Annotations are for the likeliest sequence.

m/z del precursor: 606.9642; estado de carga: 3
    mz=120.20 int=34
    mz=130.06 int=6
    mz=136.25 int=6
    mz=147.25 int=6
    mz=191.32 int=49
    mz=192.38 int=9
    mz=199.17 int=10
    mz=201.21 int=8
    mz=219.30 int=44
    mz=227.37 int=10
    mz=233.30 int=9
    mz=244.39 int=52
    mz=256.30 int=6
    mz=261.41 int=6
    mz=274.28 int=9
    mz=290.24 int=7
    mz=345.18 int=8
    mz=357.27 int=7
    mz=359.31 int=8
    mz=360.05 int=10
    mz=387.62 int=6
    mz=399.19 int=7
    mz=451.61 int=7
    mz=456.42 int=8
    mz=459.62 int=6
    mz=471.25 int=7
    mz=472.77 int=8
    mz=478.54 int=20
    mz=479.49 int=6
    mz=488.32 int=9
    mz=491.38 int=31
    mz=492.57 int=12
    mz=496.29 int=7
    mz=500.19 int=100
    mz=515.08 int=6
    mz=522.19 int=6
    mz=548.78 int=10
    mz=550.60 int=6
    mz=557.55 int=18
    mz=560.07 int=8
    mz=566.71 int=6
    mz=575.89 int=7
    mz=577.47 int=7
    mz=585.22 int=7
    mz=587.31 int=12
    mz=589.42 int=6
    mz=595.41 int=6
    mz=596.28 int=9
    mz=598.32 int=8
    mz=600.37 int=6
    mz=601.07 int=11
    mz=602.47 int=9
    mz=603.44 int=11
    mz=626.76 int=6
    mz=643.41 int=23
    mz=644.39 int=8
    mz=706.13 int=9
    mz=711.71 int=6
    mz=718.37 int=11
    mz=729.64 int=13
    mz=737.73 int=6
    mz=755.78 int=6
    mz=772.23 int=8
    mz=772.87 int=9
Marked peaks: 120.20 F immonium; 147.25 y1; 191.32 a2; 201.21 b2-H2O; 219.30 b2; 227.37 y2-NH3; 244.39 y2; 290.24 b3; 359.31 b4-H2O; 500.19 y8(2+); 557.55 y9(2+); 643.41 y5; 644.39 y5 13C
Candidate sequences:
* AFASDITDPEEDK[+43.0058]IPK: probable, 90%
Precursor error: +1.3 ppm; Share of listed intensity explained: 46%; Bonds covered: 7 of 15; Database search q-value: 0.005; From protein: S-arrestin (Sag, P20443); Residues: 152-167; Residues whose order the peaks leave open: A1-F2, S4-T7, P9-E11, D12-I14

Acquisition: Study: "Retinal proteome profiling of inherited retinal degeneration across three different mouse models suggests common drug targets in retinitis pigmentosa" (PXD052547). Material from Mus musculus was analysed. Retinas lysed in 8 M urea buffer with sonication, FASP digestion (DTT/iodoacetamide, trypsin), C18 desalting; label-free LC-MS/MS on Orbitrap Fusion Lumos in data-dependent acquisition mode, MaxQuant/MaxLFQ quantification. The peptides come from proteins digested with trypsin. The instrument in this experiment was Orbitrap Fusion Lumos; ions were fragmented by HCD. Fragment masses are of low resolution, good to about 0.5 m/z.